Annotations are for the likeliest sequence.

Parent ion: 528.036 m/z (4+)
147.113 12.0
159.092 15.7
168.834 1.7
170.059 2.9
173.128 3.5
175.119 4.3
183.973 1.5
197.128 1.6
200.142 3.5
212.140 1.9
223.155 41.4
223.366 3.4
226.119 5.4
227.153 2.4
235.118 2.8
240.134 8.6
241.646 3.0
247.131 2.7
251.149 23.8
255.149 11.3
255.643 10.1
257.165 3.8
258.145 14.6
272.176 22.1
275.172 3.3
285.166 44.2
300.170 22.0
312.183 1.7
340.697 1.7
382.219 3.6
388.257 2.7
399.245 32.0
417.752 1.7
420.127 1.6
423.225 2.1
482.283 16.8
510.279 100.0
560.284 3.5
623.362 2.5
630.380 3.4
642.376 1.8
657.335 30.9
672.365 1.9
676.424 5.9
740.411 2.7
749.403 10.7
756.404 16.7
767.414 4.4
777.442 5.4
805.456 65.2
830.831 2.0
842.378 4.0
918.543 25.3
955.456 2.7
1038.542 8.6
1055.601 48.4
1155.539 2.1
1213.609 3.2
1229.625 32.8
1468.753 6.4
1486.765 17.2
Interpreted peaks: 510.279 is b5, 285.166 is b3, 1229.625 is y11, 1486.765 is y14, 482.283 is a5, 258.145 is y2-17, 147.113 is y1, 749.403 is b8-18, 255.643 is b5(2+), 1468.753 is y14-18, 777.442 is y6, 226.119 is GAP internal, 767.414 is b8, 382.219 is b4, 630.380 is y5, 275.172 is y2, 247.131 is b5-17(2+), 388.257 is y3, 623.362 is b6, 312.183 is b6(2+), 340.697 is b7(2+)
Proposed peptide: RGAPQLGSLGSGNHFLELQK (prob. 99%)
Chemical formula: C92H149N29O28
Calculated monoisotopic mass: 2108.1127 Da
From protein: tRNA-splicing ligase RtcB (rtcB, A0A060HJR9)
Residues: 198-217
Stretches of unproven order: R1-A3, G10-H14, L16-E17

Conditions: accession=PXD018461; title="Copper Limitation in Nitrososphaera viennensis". The sample originates from Nitrososphaera viennensis EN76. Sample details: strain: EN76; material: cells; treatment: copper limitation (TETA chelator); time: 13 days; extract: TRIzol protein extract. For digestion, trypsin was used. Note that the instrument was Q Exactive Plus. Multiply charged fragments may be listed at their singly charged m/z, since the data were charge-deconvoluted.